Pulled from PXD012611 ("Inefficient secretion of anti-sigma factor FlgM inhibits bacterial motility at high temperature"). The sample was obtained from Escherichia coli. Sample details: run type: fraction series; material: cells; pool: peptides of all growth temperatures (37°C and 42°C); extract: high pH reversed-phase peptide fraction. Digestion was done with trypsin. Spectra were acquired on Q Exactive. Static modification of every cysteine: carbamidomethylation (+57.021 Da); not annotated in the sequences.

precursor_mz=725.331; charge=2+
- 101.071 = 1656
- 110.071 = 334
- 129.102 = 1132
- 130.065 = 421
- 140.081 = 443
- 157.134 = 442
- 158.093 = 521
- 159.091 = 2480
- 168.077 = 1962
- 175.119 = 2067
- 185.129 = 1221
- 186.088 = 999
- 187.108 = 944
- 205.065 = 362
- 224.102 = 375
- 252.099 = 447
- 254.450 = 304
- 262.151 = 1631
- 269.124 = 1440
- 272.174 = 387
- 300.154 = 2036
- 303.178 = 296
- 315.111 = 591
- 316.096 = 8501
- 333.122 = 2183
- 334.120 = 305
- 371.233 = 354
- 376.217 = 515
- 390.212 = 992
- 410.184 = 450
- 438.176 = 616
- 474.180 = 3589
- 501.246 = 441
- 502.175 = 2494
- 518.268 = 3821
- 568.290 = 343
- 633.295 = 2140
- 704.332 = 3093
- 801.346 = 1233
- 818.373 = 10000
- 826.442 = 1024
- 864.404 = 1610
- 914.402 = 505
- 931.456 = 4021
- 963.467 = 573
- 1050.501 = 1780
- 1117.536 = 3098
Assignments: 175.119 is y1, 262.151 is y2, 390.212 is y3, 518.268 is y4, 633.295 is y5, 704.332 is y6, 818.373 is y7, 931.456 is y8, 1117.536 is y9, 186.088 is b2, 333.122 is b3, 501.246 is y4-17, 801.346 is y7-17, 168.077 is b2-18, 269.124 is b3-64, 315.111 is b3-18, 316.096 is b3-17, 502.175 is b4-17, 568.290 is b5-64, 101.071 is a1, 158.093 is a2, 205.065 is GM(ox) internal, 334.120 is M(ox)W internal, 159.091 is immonium W
Shortlist:
#1 QGM(ox)WLNADQQSR	firm
Molecular formula: C59H92N20O21S
Calculated monoisotopic mass: 1448.6467 Da
Explained intensity: 74%
Backbone bonds with an ion: 10 of 11
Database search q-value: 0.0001
Organism: Escherichia coli
Precursor neutral mass: 1448.647 Da